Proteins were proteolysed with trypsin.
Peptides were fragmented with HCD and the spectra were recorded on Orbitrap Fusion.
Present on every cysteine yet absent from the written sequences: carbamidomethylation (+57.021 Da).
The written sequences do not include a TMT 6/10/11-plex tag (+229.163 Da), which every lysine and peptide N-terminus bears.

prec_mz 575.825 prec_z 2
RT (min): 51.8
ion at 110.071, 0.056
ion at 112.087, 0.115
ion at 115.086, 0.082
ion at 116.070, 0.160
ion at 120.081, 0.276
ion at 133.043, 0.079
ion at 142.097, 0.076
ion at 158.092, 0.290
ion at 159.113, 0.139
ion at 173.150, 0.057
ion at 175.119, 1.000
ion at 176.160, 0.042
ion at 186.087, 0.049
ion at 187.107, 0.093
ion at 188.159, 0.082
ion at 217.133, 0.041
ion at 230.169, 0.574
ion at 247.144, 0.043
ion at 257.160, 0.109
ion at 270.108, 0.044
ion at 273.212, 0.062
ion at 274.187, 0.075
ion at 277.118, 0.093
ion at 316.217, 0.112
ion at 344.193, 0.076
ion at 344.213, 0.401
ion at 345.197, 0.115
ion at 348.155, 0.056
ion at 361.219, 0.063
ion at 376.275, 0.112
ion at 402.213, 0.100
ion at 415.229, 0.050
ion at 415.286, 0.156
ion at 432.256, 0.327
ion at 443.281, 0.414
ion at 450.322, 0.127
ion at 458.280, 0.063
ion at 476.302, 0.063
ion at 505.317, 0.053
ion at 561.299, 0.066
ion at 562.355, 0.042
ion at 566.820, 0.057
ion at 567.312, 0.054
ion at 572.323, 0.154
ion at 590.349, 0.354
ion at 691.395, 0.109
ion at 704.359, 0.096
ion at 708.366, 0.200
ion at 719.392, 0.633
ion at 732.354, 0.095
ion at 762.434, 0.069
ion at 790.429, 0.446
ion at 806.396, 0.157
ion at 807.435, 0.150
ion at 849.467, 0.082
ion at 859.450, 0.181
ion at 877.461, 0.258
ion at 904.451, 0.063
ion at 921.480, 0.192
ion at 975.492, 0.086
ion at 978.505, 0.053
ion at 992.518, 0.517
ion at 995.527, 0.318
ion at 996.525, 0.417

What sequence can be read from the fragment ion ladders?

The precursor sits at m/z 575.825 with charge 2+, so the neutral mass is 1149.635 Da.

y series, reading in from the C-terminus, initial value water plus a proton (19.018):
y1 175.119: +156.101 = R
y2 274.187: +99.068 = V
y3 361.219: +87.032 = S
y4 432.256: +71.037 = A
y5 561.299: +129.043 = E
y6 708.366: +147.067 = F
y7 807.435: +99.069 = V
What remains between the final y ion and the whole peptide (MH+)? 343.21 = N with the terminal +229.16

b ladder (N-terminus first), start = proton (1.007):
b1 344.213: +343.206 = N with the terminal +229.16
b2 443.281: +99.068 = V
b3 590.349: +147.068 = F
b4 719.392: +129.043 = E
b5 790.429: +71.037 = A
b6 877.461: +87.032 = S
Subtract the last b ion from the whole peptide (MH+, less water): 255.17 = tentatively R + V, order unknown

Peptide matched to the spectrum: NVFEASVR, computed mass 1149.635 Da.

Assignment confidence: 99%
Marked peaks: y1 at 175.119 | b4 at 719.392 | whole tag at 230.169 | b5 at 790.429 | b2 at 443.281 | b1 at 344.213 | b3 at 590.349 | y4 at 432.256 | y1-NH3 at 158.092 | imm(F) at 120.081 | b6 at 877.461 | y6 at 708.366 | b6-H2O at 859.450 | a2 at 415.286 | y7 at 807.435 | internal-SV-CO at 159.113 | imm(R-NH3) at 112.087 | a1 at 316.217 | y2-NH3 at 257.160 | a4 at 691.395 | internal-FE at 277.118 | internal-SV at 187.107 | a6 at 849.467 | y3-NH3 at 344.193 | y2 at 274.187 | a5 at 762.434 | y5 at 561.299 | y3 at 361.219 | prec-H2O++ at 566.820 | internal-FEA at 348.155 | prec-NH3++ at 567.312 | y4-NH3 at 415.229 | internal-VF at 247.144 | a3 at 562.355